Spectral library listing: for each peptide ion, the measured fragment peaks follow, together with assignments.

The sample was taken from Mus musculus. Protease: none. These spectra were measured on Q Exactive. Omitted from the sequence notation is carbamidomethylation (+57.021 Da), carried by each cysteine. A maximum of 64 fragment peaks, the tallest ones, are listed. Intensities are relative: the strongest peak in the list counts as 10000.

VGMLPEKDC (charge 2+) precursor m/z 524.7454
- 101.071 (996)
- 102.055 (1697) "immonium E"
- 104.053 (5791) "immonium M"
- 110.072 (1848)
- 113.071 (837)
- 115.087 (623)
- 120.081 (1333)
- 129.102 (7104) "a2"
- 130.050 (1177)
- 130.086 (926)
- 136.076 (1853)
- 141.102 (641)
- 143.118 (861)
- 147.076 (714)
- 147.112 (926)
- 155.081 (641)
- 157.097 (1083) "b2"
- 159.076 (996)
- 169.097 (820)
- 171.112 (692)
- 173.129 (1129)
- 175.119 (752)
- 185.092 (617)
- 187.107 (800)
- 189.087 (528)
- 199.108 (767)
- 201.123 (776)
- 203.102 (909)
- 209.104 (680)
- 217.082 (693)
- 217.137 (848)
- 226.119 (737)
- 227.102 (1492)
- 240.134 (1438)
- 241.081 (526)
- 243.115 (1589)
- 244.129 (846)
- 258.145 (637)
- 261.156 (1510)
- 265.113 (661)
- 288.138 (3198) "b3"
- 311.145 (720)
- 355.197 (1506) "int. PEK"
- 373.226 (865)
- 377.130 (626)
- 422.169 (2296) "y3"
- 451.301 (951)
- 452.214 (599)
- 470.225 (1810) "int. PEKD"
- 472.279 (604)
- 551.208 (662) "y4"
- 604.305 (750)
- 648.264 (10000) "y5"
- 671.409 (696)
- 761.350 (1437) "y6"
- 803.380 (1764)
- 831.434 (1237)
- 949.405 (843) "y8"
- 1047.532 (3489)
- 1066.498 (670)
- 1099.494 (644)
- 1140.588 (1135)
- 1211.621 (615)
- 1368.548 (656)
Probability correct: 99%

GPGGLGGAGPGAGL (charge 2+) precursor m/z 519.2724
- 102.056 (1647)
- 110.072 (1735)
- 115.087 (1370)
- 120.081 (3186)
- 127.087 (1082) "a2"
- 129.066 (748) "int. GA"
- 129.103 (6851)
- 130.050 (865)
- 132.102 (7598) "y1"
- 136.076 (1910)
- 143.082 (806)
- 143.118 (6592)
- 155.081 (1952) "b2"
- 167.055 (1863)
- 172.108 (734)
- 173.129 (911)
- 175.119 (1006)
- 187.144 (675)
- 189.123 (10000) "y2"
- 201.087 (649)
- 201.123 (785)
- 212.103 (1674) "b3"
- 215.139 (1127)
- 226.119 (1187) "int. AGP"
- 240.134 (821)
- 255.145 (952)
- 260.161 (642) "y3"
- 269.124 (1061) "b4"
- 283.140 (1799) "int. GAGP"
- 299.062 (7397)
- 340.161 (711)
- 341.218 (1417)
- 344.976 (1572)
- 354.213 (1896) "a5"
- 359.028 (1047)
- 382.208 (1514) "b5"
- 414.235 (2915) "y5"
- 415.037 (1395)
- 439.229 (941) "b6"
- 450.208 (988)
- 457.249 (982)
- 468.213 (671)
- 471.255 (2158) "y6"
- 510.268 (759) "prec-H2O^2"
- 539.294 (738) "a8"
- 549.279 (2668) "b8-H2O"
- 567.289 (834) "b8"
- 606.298 (3479) "b9-H2O"
- 624.310 (2465) "b9"
- 638.326 (1293)
- 703.348 (840) "b10-H2O"
- 721.365 (1361) "b10"
- 760.375 (5269) "b11-H2O"
- 778.383 (4651) "b11"
- 831.410 (5000) "b12-H2O"
- 849.419 (1790) "b12"
- 888.430 (2847) "b13-H2O"
- 906.440 (1421) "b13"
- 1201.663 (674)
- 1236.695 (800)
- 1329.772 (1199)
- 1444.787 (1160)
- 1572.876 (1362)
- 1830.021 (877)
Probability correct: 99%